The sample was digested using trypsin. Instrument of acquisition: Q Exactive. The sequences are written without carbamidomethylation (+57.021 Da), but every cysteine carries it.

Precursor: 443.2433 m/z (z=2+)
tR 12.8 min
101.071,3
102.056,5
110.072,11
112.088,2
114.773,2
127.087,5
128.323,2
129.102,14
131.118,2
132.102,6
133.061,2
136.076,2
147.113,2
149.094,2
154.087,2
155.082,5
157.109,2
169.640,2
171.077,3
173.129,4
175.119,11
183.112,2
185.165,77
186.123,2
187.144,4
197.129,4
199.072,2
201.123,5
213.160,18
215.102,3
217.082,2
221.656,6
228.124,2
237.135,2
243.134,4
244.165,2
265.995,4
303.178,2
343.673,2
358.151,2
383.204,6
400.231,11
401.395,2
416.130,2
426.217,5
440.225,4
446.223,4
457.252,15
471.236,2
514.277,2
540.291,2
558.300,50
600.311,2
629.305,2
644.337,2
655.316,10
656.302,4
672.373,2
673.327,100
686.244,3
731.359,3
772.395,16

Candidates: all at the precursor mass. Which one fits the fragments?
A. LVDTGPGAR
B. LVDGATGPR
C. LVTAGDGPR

A

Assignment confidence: 99%
Explained peaks:
y1 175.119
y3 303.178
y4 400.231
y5 457.252
y6 558.300
y7 673.327
y8 772.395
b2 213.160
y1-H2O 157.109
y4-NH3 383.204
y5-NH3 440.225
y6-H2O 540.291
y7-H2O 655.316
y7-NH3 656.302
a2 185.165
internal GP-CO 127.087
internal GP 155.082
internal DT-H2O 199.072
internal VD 215.102
internal DT 217.082
imm. R-NH3 112.088